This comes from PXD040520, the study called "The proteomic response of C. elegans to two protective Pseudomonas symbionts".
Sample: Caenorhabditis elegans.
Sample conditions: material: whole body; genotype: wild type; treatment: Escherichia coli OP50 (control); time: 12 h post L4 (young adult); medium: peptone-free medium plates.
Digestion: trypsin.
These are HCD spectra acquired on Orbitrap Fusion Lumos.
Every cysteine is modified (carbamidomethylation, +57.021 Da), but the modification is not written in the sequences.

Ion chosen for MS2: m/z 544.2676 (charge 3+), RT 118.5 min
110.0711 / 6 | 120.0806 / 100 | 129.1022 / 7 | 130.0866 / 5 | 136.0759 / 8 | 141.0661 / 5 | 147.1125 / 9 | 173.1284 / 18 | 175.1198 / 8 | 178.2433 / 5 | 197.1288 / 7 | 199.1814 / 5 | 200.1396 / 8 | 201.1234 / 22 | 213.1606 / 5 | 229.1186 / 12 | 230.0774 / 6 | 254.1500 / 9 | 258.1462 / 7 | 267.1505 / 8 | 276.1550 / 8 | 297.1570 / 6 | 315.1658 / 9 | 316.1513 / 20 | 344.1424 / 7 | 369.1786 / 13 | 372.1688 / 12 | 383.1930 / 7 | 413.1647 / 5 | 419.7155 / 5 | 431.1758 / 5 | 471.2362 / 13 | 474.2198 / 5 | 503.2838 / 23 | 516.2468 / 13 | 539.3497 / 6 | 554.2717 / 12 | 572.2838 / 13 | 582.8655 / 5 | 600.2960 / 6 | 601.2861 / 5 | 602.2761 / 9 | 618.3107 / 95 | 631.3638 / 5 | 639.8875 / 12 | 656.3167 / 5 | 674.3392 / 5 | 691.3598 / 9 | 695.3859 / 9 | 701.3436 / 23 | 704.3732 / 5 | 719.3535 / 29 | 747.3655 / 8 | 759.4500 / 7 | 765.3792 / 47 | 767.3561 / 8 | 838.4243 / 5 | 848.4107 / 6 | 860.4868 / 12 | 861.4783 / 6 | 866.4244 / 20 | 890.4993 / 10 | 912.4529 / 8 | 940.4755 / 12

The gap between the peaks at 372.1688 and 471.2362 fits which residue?
Here the gap is 99.0674, a match for valine (V) with its residue mass of 99.0684.

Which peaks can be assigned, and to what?
y1 = 147.1125 | y2 = 276.1550 | y5 = 503.2838 | y6 = 618.3107 | y7 = 765.3792 | y7²⁺ = 383.1930 | y8 = 912.4529 | b3 = 372.1688 | b4 = 471.2362 | b5 = 572.2838 | b6 = 719.3535 | b7 = 866.4244 | y1-H2O = 129.1022 | y1-NH3 = 130.0866 | y2-H2O = 258.1462 | y6-H2O = 600.2960 | y6-NH3 = 601.2861 | y7-H2O = 747.3655 | b5-H2O = 554.2717 | b6-H2O = 701.3436 | b7-H2O = 848.4107 | a6 = 691.3598 | a7 = 838.4243 | internal VT-CO = 173.1284 | internal VT = 201.1234 | internal N[+0.9840]GG = 230.0774 | imm(H) = 110.0711 | imm(F) = 120.0806 | imm(Y) = 136.0759

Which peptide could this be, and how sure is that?
YAHVTFFFN[+0.9840]GGLEK
Conf.: near certain, 99%

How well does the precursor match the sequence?
The theoretical value, m/z 544.2682, yields a relative error of -1.1 ppm.

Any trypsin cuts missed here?
There are none.

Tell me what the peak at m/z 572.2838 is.
The signal at m/z 572.2838 is annotated b5: the first 5 residues (YAHVT), charge 1+.